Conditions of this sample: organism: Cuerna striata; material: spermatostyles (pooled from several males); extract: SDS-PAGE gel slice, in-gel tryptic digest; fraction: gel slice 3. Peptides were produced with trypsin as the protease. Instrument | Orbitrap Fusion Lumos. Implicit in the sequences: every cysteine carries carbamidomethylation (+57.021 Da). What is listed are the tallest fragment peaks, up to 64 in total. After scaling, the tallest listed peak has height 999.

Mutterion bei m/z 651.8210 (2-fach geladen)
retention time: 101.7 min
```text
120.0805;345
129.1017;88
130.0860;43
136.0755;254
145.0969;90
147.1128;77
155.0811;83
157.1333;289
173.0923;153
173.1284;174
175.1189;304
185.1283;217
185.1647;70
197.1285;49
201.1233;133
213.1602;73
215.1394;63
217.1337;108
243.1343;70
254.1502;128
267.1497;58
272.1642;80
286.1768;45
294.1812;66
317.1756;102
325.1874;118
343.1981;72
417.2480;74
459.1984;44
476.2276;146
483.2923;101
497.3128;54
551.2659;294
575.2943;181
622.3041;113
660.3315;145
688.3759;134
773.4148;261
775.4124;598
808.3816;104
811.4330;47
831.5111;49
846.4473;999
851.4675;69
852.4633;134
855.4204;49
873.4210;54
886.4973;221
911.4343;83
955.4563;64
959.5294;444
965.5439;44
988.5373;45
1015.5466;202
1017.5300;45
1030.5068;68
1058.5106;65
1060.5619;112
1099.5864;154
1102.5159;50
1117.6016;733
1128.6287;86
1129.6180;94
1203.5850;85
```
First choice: TVFFWAPCFK (prob. 99%)
Elemental formula: C66H87N13O13S; Calculated mass: 1301.6267 Da; Mass error: +0.6 ppm; Matched intensity: 16%; Bond coverage: 7 of 9; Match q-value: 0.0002; Protein: Mitochondrial pyruvate carrier (g.24848, A0A1B6EIL0); Position in protein: 32-41
Fragment ions: 120.0805 -> imm(F) | 551.2659 -> y4 | 173.1284 -> a2 | 201.1233 -> b2 | 622.3041 -> y5 | 808.3816 -> y6 | 129.1017 -> y1-H2O | 147.1128 -> y1 | 294.1812 -> y2 | 955.4563 -> y7 | 1102.5159 -> y8 | 130.0860 -> y1-NH3
Apparently also in the isolation window: ALGTLASLVWDR/2 at m/z 651.36, with 175.1189 -> y1 | 185.1283 -> b2 | 343.1981 -> b4 | 476.2276 -> y3 | 575.2943 -> y4 | 688.3759 -> y5 | 775.4124 -> y6 | 846.4473 -> y7 | 959.5294 -> y8 | 1117.6016 -> y10